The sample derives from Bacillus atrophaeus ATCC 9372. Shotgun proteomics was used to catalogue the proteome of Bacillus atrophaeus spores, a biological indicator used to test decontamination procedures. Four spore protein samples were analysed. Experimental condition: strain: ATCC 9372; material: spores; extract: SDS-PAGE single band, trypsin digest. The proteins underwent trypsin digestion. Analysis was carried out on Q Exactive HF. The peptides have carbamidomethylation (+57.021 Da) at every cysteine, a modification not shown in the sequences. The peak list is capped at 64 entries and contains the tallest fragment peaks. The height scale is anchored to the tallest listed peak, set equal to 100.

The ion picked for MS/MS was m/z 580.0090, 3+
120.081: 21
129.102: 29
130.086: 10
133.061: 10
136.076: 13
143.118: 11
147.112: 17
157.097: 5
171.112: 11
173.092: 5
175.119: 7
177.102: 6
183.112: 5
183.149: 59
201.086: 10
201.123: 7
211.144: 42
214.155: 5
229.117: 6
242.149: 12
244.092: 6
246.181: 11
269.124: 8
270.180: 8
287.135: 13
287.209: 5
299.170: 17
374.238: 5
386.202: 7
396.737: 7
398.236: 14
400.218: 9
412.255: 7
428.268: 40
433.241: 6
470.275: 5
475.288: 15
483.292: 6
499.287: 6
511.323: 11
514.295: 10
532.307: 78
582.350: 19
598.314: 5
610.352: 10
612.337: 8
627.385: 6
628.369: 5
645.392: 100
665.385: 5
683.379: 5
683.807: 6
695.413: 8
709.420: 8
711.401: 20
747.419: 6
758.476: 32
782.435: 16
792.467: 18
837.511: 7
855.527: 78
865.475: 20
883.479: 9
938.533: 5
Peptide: VGLQIAEATPLIGTQVK (99%)
Monoisotopic mass: 1737.0036 Da; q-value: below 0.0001; Taxon: Bacillus atrophaeus; Neutral mass: 1737.005 Da
Peak identities: 645.39 y6; 532.31 y5; 855.53 y8; 183.15 int(PL-CO); 211.14 int(PL); 428.27 y8(2+); 758.48 y7; 129.10 a2; 711.40 b7; 865.48 b9-H2O; 147.11 y1; 299.17 int(GLQ); 782.44 b8; 475.29 y4; 398.24 b4; 287.14 int(GTQ); 242.15 int(LQ); 143.12 int(GL-CO); 246.18 y2; 511.32 b5; 171.11 int(GL); 201.09 int(AE); 514.30 y5-H2O; 130.09 y1-NH3; 610.35 int(PLIGTQ); 400.22 int(IGTQ); 883.48 b9; 270.18 b3; 269.12 int(GTQ-H2O); 386.20 int(GTQV); 837.51 y8-H2O; 412.26 int(GLQI); 627.39 y6-H2O; 214.16 int(LQ-CO); 628.37 y6-NH3; 157.10 b2; 470.28 y9-NH3(2+); 374.24 y3; 173.09 int(AT)